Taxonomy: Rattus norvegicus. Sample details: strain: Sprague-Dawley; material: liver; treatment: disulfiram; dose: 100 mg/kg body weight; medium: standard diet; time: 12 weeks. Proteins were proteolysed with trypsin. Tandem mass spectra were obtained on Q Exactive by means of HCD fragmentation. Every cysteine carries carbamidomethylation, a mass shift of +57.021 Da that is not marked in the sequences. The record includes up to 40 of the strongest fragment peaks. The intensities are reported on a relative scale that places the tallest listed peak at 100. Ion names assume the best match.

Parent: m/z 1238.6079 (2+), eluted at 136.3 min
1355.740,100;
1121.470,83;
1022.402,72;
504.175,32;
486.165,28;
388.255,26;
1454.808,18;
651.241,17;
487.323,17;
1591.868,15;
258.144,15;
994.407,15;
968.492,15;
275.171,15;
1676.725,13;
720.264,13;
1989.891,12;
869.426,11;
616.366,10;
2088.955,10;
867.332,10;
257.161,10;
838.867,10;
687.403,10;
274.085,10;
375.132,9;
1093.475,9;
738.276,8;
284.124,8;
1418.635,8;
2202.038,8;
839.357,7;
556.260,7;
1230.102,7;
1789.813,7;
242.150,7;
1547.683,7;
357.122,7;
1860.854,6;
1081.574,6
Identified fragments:
275.171,y2+
388.255,y3+
487.323,y4+
616.366,y5+
687.403,y6+
1355.740,y12+
1454.808,y13+
1591.868,y14+
274.085,b2+
375.132,b3+
504.175,b4+
651.241,b5+
738.276,b6+
1022.402,b8+
1121.470,b9+
1418.635,b12+
1547.683,b13+
1676.725,b14+
838.867,b14++
1789.813,b15+
1860.854,b16+
1989.891,b17+
2088.955,b18+
2202.038,b19+
257.161,y2-H2O+
258.144,y2-NH3+
357.122,b3-H2O+
486.165,b4-H2O+
720.264,b6-H2O+
867.332,b7-H2O+
994.407,a8+
1093.475,a9+
1230.102,precursor-NH3++
242.150,LQ internal
556.260,PSLEE internal
Shortlist:
#1 [Acetyl]-ACTEFSFHVPSLEELAEVLQK (0.99)
PTMs: acetylation on the N-terminus
Formula: C111H170N26O36S
Theoretical neutral mass: 2475.1992 Da
Precursor mass error: +0.8 ppm
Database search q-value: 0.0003
Order taken from the database: A1-C2, P10-L12, Q20-K21